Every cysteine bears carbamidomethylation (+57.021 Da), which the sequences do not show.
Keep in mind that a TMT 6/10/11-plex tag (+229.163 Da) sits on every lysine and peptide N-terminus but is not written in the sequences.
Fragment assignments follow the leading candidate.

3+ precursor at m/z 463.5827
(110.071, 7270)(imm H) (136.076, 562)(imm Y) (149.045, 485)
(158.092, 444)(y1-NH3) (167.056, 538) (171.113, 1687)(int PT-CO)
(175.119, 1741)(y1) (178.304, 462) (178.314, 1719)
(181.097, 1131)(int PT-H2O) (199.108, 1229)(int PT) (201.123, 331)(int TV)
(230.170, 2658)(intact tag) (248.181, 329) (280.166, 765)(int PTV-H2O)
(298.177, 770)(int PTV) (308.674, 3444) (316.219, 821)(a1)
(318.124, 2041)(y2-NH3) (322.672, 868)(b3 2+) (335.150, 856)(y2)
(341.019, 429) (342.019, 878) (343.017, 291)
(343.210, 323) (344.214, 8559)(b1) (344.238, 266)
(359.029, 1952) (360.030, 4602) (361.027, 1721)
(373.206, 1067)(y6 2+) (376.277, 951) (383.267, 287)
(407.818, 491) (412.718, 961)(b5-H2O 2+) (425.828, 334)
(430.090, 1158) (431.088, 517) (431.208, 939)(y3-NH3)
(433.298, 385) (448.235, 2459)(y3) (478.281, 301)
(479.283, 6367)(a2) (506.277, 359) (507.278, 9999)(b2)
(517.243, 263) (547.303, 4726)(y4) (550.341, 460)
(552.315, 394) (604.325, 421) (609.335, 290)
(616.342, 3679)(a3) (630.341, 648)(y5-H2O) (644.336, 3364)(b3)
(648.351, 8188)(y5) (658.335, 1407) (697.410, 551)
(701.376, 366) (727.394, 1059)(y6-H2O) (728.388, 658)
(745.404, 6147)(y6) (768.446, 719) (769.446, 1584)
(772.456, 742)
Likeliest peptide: NYHPTVICR, firm, 99%
Chemical formula: C58[13C]4H98N17[15N]O16S | Backbone bonds with an ion: 8 of 8 | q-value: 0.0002

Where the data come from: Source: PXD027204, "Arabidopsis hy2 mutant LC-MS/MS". The material is from Arabidopsis thaliana. The protease here was trypsin. Instrument = Orbitrap Fusion Lumos; fragmentation = HCD.